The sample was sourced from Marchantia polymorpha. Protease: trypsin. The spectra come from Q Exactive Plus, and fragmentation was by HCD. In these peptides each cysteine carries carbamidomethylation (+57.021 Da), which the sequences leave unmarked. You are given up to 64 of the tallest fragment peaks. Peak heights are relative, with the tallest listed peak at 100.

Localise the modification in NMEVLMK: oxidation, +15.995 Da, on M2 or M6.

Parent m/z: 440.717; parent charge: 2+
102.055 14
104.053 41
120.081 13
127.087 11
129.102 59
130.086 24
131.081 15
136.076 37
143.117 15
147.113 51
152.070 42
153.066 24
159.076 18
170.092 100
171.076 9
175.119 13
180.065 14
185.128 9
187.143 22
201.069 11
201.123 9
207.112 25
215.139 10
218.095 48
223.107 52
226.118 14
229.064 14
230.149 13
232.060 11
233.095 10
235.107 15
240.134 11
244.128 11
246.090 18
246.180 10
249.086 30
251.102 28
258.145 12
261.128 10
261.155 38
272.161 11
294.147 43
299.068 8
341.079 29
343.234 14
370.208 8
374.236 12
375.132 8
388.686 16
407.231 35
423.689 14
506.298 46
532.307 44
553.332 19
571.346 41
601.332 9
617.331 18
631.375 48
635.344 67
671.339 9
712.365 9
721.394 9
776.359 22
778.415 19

Modification at M6 explains y2 at 294.147, y4 at 506.298 and y5 at 635.344; modification at M2 does not. The modification is on M6: NMEVLM(+15.99)K.

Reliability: 99%
Fragment annotation:
  102.055 imm E
  104.053 imm M
  129.102 y1-18
  130.086 y1-17
  147.113 y1
  218.095 a2
  229.064 b2-17
  230.149 y2-64
  246.090 b2
  294.147 y2
  343.234 y3-64
  375.132 b3
  407.231 y3
  506.298 y4
  571.346 y5-64
  617.331 y5-18
  635.344 y5